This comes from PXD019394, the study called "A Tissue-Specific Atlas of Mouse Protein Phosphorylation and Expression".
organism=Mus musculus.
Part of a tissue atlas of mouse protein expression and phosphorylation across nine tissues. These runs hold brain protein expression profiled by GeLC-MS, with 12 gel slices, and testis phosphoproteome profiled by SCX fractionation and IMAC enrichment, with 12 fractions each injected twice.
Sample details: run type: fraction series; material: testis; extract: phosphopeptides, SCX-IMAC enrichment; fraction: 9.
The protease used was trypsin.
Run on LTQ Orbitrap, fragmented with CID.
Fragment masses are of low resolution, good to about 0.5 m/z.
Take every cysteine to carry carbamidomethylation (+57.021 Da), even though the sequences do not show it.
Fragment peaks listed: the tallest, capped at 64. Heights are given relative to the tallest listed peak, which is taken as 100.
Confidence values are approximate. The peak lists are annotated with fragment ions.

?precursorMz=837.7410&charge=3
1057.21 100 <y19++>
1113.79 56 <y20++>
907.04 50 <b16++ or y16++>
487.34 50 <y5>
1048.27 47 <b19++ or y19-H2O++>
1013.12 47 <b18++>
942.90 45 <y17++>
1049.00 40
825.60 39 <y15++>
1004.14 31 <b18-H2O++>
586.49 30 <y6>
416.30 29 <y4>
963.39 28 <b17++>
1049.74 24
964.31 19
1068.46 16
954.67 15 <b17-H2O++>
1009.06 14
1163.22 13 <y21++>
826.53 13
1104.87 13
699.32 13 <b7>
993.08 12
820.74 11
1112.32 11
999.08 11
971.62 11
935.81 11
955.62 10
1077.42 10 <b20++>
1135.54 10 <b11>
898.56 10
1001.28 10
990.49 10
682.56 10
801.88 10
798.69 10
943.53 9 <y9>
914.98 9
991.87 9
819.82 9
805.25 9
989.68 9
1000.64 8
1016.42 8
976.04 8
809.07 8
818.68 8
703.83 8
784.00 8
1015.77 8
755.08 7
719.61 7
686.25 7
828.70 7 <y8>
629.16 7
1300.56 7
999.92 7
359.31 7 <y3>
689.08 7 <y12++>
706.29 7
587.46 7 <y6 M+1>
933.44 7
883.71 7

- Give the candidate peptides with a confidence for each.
  ADVLNDAYDSANRYDELVAGALR
Reliability: firm

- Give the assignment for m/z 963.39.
  The peak at m/z 963.39 comes from b17++, that is, the first 17 residues (ADVLNDAYDSANRYDEL), charge 2+.

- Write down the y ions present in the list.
  y3, y4, y5, y6, y8, y9, y12, y15, y17, y19, y20 and y21.